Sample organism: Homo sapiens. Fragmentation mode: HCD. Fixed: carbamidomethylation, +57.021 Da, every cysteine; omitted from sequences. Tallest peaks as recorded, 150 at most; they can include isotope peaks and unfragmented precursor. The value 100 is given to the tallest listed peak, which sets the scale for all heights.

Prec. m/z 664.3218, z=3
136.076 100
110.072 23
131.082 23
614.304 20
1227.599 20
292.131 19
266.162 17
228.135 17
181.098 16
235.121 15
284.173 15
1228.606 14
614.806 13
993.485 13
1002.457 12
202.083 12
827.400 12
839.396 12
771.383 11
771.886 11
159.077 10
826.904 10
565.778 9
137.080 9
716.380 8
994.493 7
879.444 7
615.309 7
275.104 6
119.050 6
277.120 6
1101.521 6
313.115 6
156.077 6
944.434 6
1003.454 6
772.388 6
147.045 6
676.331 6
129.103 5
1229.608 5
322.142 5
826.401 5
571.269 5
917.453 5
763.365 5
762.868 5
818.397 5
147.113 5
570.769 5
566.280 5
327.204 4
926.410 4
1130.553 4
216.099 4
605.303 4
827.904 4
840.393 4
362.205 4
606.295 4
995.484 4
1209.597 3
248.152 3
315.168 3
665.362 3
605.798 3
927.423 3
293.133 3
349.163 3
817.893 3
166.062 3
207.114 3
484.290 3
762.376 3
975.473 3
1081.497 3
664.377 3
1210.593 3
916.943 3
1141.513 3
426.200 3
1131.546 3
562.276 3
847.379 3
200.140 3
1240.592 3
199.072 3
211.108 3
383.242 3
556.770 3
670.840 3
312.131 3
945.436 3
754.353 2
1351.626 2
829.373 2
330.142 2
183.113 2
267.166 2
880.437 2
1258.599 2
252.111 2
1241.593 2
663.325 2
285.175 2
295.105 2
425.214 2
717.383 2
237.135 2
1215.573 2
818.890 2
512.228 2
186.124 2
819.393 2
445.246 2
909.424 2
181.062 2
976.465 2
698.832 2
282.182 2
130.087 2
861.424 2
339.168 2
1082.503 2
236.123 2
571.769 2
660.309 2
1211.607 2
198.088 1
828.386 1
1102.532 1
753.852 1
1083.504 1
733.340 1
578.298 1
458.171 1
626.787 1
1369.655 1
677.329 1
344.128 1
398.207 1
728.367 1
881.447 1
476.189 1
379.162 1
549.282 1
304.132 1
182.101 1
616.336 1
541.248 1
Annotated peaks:
136.076	Y immonium
110.072	H immonium
131.082	a2
614.304	y10^2
1227.599	y10
292.131	int(YQ)
266.162	y2-H2O
228.135	int(NL)
235.121	int(PH)
284.173	y2
1228.606	y10 isotope
614.806	y10^2 isotope
993.485	y8
202.083	int(SN)
827.400	y14-NH3^2 isotope
771.383	y13^2
771.886	y13^2 isotope
159.077	b2
826.904	y14-NH3^2
565.778	y9^2
137.080	Y immonium isotope
716.380	y6
994.493	y8 isotope
879.444	y7
615.309	y10^2 2nd isotope
772.388	y13^2 2nd isotope
129.103	y1-H2O
1229.608	y10 2nd isotope
322.142	b3
826.401	y14-H2O^2
763.365	y13-NH3^2 isotope
762.868	y13-NH3^2
147.113	y1
566.280	y9^2 isotope
1130.553	y9
216.099	int(QS)
605.303	y10-H2O^2
827.904	y14-NH3^2 2nd isotope
1209.597	y10-H2O
315.168	int(SNL)
293.133	int(YQ) isotope
349.163	int(PHN)
484.290	y4
762.376	y13-H2O^2
975.473	y8-H2O
1210.593	y10-H2O isotope
916.943	y15^2
200.140	int(NL-CO)
383.242	y3
670.840	y11^2
312.131	int(QSN-H2O)
330.142	int(QSN)
267.166	y2-H2O isotope
252.111	int(HN)
285.175	y2 isotope
717.383	y6 isotope
237.135	int(VH)
512.228	int(PHNY)
130.087	y1-NH3
236.123	int(PH) isotope
1211.607	y10-H2O 2nd isotope
198.088	int(QS-H2O)
379.162	int(YQS)
304.132	b3-H2O
Top candidate: SAYQSNLPHNYTMTVHK, probability 0.99
Chemical formula: C87H131N25O27S
Error: +3.4 ppm
Bonds covered: 13 of 16
Protein's organism: Homo sapiens
Order not shown by the fragments: S1-A2, S5-N6, T12-M13